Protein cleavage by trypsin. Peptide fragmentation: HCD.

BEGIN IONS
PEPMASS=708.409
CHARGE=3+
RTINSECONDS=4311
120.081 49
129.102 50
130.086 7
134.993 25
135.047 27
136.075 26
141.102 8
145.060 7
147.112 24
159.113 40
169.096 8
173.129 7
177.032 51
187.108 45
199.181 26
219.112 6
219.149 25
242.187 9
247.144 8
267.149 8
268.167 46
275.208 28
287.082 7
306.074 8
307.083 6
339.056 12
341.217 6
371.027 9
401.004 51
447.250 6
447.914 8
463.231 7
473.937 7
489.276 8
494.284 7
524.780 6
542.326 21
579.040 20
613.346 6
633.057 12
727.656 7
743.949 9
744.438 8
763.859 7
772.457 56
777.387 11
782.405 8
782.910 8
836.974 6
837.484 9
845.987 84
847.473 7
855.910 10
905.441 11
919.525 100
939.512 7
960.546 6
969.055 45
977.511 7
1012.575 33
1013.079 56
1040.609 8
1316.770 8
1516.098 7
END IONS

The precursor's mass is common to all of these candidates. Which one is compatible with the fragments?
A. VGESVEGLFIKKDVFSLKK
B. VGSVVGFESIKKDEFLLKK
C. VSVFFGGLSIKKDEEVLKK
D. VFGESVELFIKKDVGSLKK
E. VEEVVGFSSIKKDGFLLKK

Option C.

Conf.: 99%
Assigned peaks:
120.081 → immonium F
129.102 → y1-H2O
130.086 → y1-NH3
147.112 → y1
159.113 → a2
169.096 → b2-H2O
187.108 → b2
219.149 → internal VF-CO
242.187 → internal IK
247.144 → internal VF
268.167 → b3-H2O
275.208 → y2
743.949 → y13++
772.457 → y14++
837.484 → y15-NH3++
845.987 → y15++
919.525 → y16++
960.546 → y17-NH3++
969.055 → y17++
1012.575 → y18++
1013.079 → y18++ iso1
1316.770 → y11